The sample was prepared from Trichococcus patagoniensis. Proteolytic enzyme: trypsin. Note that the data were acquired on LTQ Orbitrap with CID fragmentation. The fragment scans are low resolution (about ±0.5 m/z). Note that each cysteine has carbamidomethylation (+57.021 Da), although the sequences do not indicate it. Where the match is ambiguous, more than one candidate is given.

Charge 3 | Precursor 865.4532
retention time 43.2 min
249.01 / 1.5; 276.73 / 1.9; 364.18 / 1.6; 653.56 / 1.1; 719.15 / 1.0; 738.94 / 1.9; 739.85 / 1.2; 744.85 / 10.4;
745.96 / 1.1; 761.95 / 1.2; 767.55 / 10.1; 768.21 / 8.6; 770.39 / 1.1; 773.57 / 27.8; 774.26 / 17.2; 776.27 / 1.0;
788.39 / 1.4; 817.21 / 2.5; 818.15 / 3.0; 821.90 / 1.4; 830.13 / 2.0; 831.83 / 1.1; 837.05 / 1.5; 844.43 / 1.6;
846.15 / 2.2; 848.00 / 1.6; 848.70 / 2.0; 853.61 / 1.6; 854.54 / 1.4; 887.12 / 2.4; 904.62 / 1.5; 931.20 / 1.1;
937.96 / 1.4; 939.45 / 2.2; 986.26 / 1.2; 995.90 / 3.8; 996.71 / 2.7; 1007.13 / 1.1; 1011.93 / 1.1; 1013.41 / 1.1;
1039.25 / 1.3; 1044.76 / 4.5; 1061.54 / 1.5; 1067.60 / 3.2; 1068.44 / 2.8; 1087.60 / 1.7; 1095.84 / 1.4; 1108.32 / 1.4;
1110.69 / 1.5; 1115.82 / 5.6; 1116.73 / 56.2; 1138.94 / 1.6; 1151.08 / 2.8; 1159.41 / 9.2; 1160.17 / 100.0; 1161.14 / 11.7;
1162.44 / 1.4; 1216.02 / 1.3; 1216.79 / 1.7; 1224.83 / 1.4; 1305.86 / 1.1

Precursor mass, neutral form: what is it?
Result 2593.338 Da; calc: (m/z − 1.00728) × 3.

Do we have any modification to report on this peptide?
None to report.

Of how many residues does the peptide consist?
23 residues long.

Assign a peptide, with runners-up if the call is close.
YISPGSLMIVGNRNDIQEFALEK, probability 99%

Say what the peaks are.
744.85 y20(3+); 767.55 y13(2+); 773.57 y21(3+); 817.21 y14(2+); 939.45 y16(2+); 995.90 y17(2+); 1067.60 y19(2+); 1159.41 y21(2+)